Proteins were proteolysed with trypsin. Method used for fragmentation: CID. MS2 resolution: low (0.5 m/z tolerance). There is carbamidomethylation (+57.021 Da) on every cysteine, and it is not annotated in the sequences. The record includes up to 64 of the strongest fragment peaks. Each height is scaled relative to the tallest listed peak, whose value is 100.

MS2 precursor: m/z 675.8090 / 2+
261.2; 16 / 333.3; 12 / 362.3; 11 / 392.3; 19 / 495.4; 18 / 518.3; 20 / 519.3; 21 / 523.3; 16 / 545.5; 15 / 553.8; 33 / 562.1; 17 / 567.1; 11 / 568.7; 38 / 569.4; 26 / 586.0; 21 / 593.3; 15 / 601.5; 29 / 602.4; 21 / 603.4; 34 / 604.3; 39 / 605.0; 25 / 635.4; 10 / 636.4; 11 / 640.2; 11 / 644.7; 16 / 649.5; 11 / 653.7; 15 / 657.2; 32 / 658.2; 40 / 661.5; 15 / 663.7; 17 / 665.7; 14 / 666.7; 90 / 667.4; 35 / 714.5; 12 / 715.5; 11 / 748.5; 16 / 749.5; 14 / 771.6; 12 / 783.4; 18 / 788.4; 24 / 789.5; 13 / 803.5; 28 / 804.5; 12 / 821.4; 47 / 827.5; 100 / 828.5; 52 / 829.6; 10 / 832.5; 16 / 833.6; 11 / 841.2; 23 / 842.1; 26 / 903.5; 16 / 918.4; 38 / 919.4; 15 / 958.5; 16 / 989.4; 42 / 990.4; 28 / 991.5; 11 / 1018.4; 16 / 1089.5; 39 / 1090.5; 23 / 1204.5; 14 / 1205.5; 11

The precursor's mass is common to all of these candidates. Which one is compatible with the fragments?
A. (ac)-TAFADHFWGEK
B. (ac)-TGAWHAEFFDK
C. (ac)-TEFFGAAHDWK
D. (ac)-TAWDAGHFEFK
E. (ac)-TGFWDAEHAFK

A, peptide (ac)-TAFADHFWGEK. Compare the matched b and y ions: 14 for A, 7 for B, 8 for C, 5 for D and 4 for E.

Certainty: 99%
Fragment matches: 333.3: y3 | 362.3: b3 | 495.4: y8++ | 519.3: y4 | 568.7: y9++ | 604.3: y10++ | 803.5: y6 | 804.5: y6 isotope | 832.5: b7 | 833.6: b7 isotope | 918.4: y7 | 919.4: y7 isotope | 989.4: y8 | 990.4: y8 isotope | 1018.4: b8 | 1204.5: b10 | 1205.5: b10 isotope